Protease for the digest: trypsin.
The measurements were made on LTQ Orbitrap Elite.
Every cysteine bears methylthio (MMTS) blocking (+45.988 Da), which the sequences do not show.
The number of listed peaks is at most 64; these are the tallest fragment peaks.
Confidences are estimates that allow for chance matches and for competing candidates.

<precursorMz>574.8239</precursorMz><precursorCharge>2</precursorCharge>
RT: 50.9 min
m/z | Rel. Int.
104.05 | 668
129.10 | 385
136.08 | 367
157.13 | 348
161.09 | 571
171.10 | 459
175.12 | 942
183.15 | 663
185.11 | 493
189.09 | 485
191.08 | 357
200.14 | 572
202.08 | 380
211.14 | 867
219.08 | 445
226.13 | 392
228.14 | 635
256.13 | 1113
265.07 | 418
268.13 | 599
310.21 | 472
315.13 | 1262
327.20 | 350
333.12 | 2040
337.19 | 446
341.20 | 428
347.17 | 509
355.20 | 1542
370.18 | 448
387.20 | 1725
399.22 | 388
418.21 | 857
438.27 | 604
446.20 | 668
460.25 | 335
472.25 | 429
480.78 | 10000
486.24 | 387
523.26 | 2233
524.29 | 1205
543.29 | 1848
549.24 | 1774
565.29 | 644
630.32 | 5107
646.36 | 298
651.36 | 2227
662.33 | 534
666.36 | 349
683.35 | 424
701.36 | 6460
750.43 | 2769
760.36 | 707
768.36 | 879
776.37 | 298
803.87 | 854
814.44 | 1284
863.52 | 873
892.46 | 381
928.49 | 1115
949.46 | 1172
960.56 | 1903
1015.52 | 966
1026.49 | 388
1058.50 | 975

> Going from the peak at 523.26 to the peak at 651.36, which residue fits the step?
With a residue mass of 128.09, lysine (K) matches the gap of 128.10.

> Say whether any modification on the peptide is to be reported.
Modifications to report: none.

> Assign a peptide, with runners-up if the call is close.
TSPIVKSFNR (0.99)

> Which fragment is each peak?
ion	m/z
a2	161.09
y1	175.12
b2	189.09
b3-H2O	268.13
PIV internal	310.21
b4	399.22
y8 2+	480.78
y4	523.26
y9 2+	524.29
y5	651.36
y6	750.43
y8	960.56